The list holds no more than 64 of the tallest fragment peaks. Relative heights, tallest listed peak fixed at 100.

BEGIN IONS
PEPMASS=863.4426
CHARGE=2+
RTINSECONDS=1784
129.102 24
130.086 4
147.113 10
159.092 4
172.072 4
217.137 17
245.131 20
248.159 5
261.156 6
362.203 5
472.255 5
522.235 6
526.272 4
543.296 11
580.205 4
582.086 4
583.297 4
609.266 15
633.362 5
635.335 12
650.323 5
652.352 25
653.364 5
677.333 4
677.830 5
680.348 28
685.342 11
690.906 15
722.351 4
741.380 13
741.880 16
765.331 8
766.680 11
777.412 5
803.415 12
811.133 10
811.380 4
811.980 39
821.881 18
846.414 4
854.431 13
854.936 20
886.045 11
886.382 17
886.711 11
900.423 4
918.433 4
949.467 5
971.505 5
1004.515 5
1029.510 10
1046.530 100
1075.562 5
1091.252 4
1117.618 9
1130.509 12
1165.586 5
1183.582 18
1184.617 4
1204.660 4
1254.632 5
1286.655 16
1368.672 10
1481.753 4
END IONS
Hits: {"MLLNAHPNLLSC[Carbamidomethyl]NTK": 0.99}
Chemical formula: C73H124N22O22S2
Monoisotopic mass: 1724.8702 Da
Error: +0.3 ppm
Intensity explained: 56%
Protein's organism: Homo sapiens
Annotation: 129.102: y1-H2O, 130.086: y1-NH3, 147.113: y1, 217.137: a2, 245.131: b2, 248.159: y2, 362.203: y3, 472.255: b4, 522.235: y4, 526.272: b5-NH3, 543.296: b5, 583.297: y10-H2O^2, 609.266: y5, 680.348: b6, 722.351: y6, 741.380: y13^2, 741.880: y13^2 iso1, 777.412: b7, 854.431: p-H2O^2, 854.936: p-NH3^2, 949.467: y8, 1029.510: y9-NH3, 1046.530: y9, 1117.618: b10, 1165.586: y10-H2O, 1183.582: y10, 1204.660: b11, 1254.632: y11, 1368.672: y12, 1481.753: y13

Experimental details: Derived from Homo sapiens. Sample details: run type: fraction series; strain: Hep3B; material: cells; health: hepatocellular carcinoma; method: Q Exactive, data-dependent LC-MS/MS; fraction: fraction 17. MS/MS fragmentation: HCD.